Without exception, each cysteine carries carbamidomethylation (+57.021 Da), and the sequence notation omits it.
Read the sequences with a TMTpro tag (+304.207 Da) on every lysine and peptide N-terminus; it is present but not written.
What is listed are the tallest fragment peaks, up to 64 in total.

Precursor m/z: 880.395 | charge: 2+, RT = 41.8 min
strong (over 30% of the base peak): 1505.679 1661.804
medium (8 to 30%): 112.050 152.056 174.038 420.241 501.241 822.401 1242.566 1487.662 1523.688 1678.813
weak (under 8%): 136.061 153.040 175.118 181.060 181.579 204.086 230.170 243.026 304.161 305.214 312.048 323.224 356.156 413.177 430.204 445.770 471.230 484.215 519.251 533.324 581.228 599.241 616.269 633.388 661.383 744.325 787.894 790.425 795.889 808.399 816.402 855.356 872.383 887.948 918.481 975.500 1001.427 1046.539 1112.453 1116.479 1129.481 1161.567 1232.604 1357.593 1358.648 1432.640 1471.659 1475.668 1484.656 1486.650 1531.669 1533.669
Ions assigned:
- 175.118: y1
- 304.161: y2
- 305.214: intact tag
- 420.241: b1
- 430.204: y4-H3PO4
- 501.241: y5-H3PO4
- 533.324: b2
- 616.269: y6-H3PO4
- 633.388: a3
- 661.383: b3
- 744.325: y8-H3PO4
- 790.425: b4
- 872.383: y9-H3PO4
- 918.481: b5
- 975.500: b6
- 1001.427: y10-H3PO4
- 1046.539: b7
- 1129.481: y11-H3PO4
- 1161.567: b8
- 1232.604: b9
- 1242.566: y12-H3PO4
- 1358.648: b11-H3PO4
Peptide call: DLQEQGADAGS(ph)ER, probability 99%
Modifications: phosphorylation on S11; Elemental formula: C61[13C]7H112N19[15N]2O31P; Bond coverage: 11 of 12; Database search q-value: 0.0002; From protein: Putative ATP-dependent RNA helicase DHX57 (Dhx57, Q6P5D3); Species: Mus musculus

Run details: The specimen is from Mus musculus. Experimental condition: material: chondrocytes; extract: phosphopeptide enriched (Fe-NTA); fraction: 01. The protease used was trypsin. Acquisition instrument: Orbitrap Fusion Lumos.